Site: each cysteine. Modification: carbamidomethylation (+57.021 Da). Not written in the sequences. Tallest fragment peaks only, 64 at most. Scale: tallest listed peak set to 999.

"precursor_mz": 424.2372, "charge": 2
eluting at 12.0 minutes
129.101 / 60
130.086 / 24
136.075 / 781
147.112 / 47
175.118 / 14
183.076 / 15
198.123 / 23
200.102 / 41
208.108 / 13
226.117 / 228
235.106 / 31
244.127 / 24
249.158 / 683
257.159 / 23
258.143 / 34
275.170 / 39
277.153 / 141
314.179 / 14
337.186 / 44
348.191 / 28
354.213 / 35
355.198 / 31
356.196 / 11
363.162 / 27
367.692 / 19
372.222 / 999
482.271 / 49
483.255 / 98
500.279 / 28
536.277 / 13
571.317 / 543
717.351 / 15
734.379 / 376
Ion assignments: 147.112: y(1), 275.170: y(2), 372.222: y(3), 500.279: y(4), 571.317: y(5), 734.379: y(6), 367.692: y(6)^2, 277.153: b(2), 348.191: b(3), 129.101: y(1)-H2O, 130.086: y(1)-NH3, 257.159: y(2)-H2O, 258.143: y(2)-NH3, 354.213: y(3)-H2O, 355.198: y(3)-NH3, 482.271: y(4)-H2O, 483.255: y(4)-NH3, 717.351: y(6)-NH3, 249.158: a(2), 198.123: int(QP-CO), 200.102: int(AQ), 226.117: int(QP), 235.106: int(YA), 363.162: int(YAQ), 136.075: imm(Y)
Match: LYAQPQK
Assignment confidence: near certain, 99%
Molecular formula: C39H62N10O11
Mass error: -0.1 ppm
Explained intensity: 97%
Protein: Replication protein A C-terminal domain-containing protein (rpa-2, Q95Y97)
Location: 209-215

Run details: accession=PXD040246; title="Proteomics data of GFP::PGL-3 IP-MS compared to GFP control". The biological source of the sample is Caenorhabditis elegans. The sample: material: embryos; treatment: heat stress (26 °C); extract: GFP-Trap immunoprecipitation. enzyme=trypsin. Run on Orbitrap Exploris 480, fragmented with HCD.